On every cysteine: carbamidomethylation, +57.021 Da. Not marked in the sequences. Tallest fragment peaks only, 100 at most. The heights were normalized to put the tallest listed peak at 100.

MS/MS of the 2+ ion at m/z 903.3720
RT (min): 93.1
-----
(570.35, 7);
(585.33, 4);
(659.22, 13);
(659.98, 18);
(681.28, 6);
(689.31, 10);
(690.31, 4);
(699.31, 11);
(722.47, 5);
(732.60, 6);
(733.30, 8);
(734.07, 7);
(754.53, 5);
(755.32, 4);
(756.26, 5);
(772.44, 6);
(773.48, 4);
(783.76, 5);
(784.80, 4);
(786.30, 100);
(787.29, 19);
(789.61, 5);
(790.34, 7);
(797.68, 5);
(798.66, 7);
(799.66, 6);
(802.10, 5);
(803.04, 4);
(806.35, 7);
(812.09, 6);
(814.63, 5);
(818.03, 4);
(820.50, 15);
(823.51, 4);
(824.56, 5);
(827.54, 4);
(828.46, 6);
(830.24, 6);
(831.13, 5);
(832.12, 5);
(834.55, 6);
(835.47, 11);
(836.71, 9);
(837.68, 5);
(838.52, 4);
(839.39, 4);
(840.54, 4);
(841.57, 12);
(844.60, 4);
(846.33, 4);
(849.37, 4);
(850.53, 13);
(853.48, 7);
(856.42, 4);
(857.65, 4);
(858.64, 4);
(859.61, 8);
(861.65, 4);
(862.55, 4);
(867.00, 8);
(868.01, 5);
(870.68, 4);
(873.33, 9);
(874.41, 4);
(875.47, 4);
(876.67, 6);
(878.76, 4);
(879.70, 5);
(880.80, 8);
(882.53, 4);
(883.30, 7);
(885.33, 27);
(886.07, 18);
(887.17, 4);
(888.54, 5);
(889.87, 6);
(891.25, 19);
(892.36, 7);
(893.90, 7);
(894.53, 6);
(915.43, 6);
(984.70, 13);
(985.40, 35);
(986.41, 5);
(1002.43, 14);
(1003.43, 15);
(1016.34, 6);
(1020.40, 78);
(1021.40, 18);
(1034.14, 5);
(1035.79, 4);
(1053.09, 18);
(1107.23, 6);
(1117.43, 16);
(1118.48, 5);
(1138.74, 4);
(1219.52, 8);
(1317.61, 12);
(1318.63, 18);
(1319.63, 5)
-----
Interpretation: IQNM[+15.9949]DATTEPCTDFF, fairly confident, 90%
Chemical formula: C76H112N18O29S2
Calculated monoisotopic mass: 1804.7284 Da
Error: +0.6 ppm
Explained intensity: 35%
Organism: Homo sapiens
Residues whose order the peaks leave open: I1-T7, P10-F15
Assigned peaks:
* 689.31 = b6 or y5
* 786.30 = y6
* 787.29 = y6 M+1
* 790.34 = b7
* 873.33 = b8-H2O
* 891.25 = b8
* 892.36 = b8 M+1
* 915.43 = y7
* 1002.43 = b9-H2O
* 1003.43 = b9-NH3
* 1016.34 = y8
* 1020.40 = b9
* 1021.40 = b9 M+1
* 1117.43 = y9 or b10

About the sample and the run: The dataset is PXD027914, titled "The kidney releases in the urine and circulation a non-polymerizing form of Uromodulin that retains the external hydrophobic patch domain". The sample was taken from Homo sapiens. Recorded for this sample: method: Orbitrap Fusion Lumos, chymotrypsin digest, CID. enzyme=chymotrypsin. Tandem mass spectra were obtained by CID. Expect fragment mass errors of up to 0.5 m/z.